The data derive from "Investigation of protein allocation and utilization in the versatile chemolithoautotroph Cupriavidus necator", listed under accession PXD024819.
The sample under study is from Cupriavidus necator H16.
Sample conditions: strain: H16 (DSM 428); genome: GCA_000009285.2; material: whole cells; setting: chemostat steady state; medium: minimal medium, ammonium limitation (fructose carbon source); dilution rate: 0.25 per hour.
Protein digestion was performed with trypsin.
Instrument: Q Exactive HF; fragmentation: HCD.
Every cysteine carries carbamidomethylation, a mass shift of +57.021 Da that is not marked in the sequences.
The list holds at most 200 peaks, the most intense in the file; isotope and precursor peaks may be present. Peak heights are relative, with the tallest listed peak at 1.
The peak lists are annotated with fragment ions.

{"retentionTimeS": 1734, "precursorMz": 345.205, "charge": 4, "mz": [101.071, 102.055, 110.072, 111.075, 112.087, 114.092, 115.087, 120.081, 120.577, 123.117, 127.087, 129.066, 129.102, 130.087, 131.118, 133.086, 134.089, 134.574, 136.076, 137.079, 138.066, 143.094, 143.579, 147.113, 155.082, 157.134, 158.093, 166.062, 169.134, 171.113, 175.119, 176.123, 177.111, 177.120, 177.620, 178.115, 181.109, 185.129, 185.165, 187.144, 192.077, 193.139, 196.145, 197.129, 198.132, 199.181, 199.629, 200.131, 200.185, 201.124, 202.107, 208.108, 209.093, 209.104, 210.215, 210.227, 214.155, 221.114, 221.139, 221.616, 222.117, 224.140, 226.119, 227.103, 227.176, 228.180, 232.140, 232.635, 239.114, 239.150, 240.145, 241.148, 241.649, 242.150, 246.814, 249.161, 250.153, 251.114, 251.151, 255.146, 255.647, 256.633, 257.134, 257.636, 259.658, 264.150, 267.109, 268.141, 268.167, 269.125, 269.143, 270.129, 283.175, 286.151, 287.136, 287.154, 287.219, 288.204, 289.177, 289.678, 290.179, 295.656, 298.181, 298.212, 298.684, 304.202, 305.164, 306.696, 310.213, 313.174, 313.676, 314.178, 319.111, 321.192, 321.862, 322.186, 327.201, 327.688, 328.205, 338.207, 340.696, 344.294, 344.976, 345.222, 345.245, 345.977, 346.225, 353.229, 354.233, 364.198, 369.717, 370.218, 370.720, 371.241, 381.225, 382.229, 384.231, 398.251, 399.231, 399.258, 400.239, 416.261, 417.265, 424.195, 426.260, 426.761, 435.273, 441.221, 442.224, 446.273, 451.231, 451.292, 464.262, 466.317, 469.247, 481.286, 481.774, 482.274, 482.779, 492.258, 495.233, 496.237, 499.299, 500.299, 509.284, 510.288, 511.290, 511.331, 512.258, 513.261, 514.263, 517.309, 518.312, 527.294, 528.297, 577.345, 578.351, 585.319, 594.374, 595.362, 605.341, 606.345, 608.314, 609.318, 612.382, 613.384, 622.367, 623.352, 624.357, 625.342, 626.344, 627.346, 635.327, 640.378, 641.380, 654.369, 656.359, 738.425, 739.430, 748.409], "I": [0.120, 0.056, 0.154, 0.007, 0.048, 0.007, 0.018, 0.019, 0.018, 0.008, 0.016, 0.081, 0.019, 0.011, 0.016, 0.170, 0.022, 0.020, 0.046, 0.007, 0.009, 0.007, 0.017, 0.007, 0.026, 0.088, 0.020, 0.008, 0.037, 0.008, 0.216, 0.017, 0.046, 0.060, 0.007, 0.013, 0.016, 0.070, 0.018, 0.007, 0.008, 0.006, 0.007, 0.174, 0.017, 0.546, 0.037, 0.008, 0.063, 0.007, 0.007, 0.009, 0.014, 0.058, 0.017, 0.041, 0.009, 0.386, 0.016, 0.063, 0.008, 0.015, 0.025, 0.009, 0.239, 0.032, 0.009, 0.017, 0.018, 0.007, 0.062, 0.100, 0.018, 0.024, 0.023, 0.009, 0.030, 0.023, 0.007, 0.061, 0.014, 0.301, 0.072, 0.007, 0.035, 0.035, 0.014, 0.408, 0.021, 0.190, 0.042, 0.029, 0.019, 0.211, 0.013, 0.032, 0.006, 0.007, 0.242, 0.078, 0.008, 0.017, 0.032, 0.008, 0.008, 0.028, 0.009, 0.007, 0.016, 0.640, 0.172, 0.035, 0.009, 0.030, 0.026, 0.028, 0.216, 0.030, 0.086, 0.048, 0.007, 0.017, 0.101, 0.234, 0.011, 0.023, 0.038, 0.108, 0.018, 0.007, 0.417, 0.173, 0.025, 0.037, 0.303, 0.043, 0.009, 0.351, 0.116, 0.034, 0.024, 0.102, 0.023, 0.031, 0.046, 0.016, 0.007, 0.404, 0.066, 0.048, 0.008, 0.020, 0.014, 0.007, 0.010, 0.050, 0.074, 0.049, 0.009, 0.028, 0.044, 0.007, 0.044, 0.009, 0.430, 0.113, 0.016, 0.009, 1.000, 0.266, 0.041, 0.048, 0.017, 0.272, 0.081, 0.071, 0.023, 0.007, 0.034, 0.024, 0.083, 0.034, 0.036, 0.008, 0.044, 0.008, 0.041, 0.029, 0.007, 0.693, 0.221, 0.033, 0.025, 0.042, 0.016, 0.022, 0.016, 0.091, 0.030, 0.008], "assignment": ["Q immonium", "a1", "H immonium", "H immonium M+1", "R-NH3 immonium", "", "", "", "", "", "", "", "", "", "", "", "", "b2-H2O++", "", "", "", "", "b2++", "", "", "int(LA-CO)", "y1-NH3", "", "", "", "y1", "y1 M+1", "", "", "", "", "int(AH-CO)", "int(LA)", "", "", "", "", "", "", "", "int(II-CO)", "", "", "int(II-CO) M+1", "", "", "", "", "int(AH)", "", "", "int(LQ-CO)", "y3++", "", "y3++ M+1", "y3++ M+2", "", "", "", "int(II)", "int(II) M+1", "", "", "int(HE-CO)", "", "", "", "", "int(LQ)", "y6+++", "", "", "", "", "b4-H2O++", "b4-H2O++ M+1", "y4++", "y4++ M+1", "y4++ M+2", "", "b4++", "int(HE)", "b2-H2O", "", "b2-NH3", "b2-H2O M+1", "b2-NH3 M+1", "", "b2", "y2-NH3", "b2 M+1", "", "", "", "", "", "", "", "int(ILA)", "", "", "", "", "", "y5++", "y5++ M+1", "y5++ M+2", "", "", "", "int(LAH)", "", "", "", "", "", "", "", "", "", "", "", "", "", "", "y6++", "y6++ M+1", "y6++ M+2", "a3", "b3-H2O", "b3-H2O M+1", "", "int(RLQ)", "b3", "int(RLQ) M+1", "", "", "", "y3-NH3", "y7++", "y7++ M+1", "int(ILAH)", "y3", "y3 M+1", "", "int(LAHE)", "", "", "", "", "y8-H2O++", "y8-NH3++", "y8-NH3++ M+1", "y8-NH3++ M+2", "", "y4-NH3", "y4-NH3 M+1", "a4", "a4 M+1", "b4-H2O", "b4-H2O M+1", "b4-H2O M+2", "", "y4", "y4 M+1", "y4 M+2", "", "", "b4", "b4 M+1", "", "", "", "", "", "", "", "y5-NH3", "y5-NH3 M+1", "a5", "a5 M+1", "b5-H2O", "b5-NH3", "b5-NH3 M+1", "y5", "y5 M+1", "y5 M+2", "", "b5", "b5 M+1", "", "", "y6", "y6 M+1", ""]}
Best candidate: ERLQIILAHER
Assignment confidence: confident
Calculated monoisotopic mass: 1376.7888 Da | Share of listed intensity explained: 74% | Bonds covered: 8 of 10 | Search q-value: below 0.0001 | Protein: Cell division topological specificity factor (minE, Q0KFI5) | Location: 20-30 | Protein's organism: Cupriavidus necator | Observed mass: 1376.791 Da | Order not shown by the fragments: E1-R2, H9-E10